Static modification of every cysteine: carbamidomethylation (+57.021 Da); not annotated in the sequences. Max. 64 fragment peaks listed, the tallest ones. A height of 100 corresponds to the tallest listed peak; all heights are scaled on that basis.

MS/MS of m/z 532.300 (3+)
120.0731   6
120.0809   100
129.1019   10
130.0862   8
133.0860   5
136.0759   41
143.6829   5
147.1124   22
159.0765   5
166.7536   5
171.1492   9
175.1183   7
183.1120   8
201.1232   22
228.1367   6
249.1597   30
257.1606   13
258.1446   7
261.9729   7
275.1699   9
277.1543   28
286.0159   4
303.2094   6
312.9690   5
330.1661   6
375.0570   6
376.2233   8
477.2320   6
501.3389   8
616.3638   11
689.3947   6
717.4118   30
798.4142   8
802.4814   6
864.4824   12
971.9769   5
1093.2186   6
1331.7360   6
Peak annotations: 147.1124 [y1], 275.1699 [y2], 501.3389 [y4], 616.3638 [y5], 717.4118 [y6], 864.4824 [y7], 277.1543 [b2], 376.2233 [b3], 129.1019 [y1-H2O], 130.0862 [y1-NH3], 257.1606 [y2-H2O], 258.1446 [y2-NH3], 249.1597 [a2], 330.1661 [TDL internal], 477.2320 [FTDL internal], 120.0809 [F immonium], 136.0759 [Y immonium]
Top candidate: IYVVQGAFTDLIQK
Reliability: 0.99
Mods: none
Theoretical neutral mass: 1593.8766 Da
Explained intensity: 71%
Source protein: Uncharacterized protein (TRIADDRAFT_63905, B3RTI7)
Protein positions: 90-103
Precursor neutral mass: 1593.878 Da
Residues the ladder does not order: I1-Y2, V4-A7

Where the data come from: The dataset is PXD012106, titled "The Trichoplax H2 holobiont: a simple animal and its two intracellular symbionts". In terms of species, the sample is from Trichoplax sp. H2. Sample details: material: whole animals. Protein cleavage by trypsin. MS/MS on Q Exactive, fragmentation by HCD.